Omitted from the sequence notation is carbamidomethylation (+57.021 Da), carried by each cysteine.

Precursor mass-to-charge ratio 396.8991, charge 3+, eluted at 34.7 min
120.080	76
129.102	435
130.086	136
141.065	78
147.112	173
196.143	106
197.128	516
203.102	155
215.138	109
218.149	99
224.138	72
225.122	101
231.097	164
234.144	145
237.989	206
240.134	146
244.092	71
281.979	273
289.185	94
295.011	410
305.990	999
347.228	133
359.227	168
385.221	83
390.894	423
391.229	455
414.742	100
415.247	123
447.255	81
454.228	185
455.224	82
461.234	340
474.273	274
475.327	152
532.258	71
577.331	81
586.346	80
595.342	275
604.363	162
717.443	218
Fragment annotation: 129.102 -> y1-H2O, 130.086 -> y1-NH3, 147.112 -> y1, 224.138 -> b2-H2O, 225.122 -> b2-NH3, 347.228 -> y3, 359.227 -> y6++, 390.894 -> precursor-H2O+++, 391.229 -> precursor-H2O+++ M+1, 414.742 -> y7-H2O++, 454.228 -> b4-H2O, 474.273 -> y8++, 475.327 -> y4, 586.346 -> y5-H2O, 604.363 -> y5, 717.443 -> y6
Proposed sequence: IQTQ[Deamidated]LEKVTK
Probability: 0.98
Modified residues: deamidation on Q4
Monoisotopic mass: 1187.6762 Da
Precursor error: -0.6 ppm
Backbone bonds with an ion: 6 of 9
Neutral mass: 1187.675 Da
Order not shown by the fragments: I1-Q2, T3-Q4, V8-T9

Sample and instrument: Sample species: Homo sapiens. How were the ions fragmented? By HCD.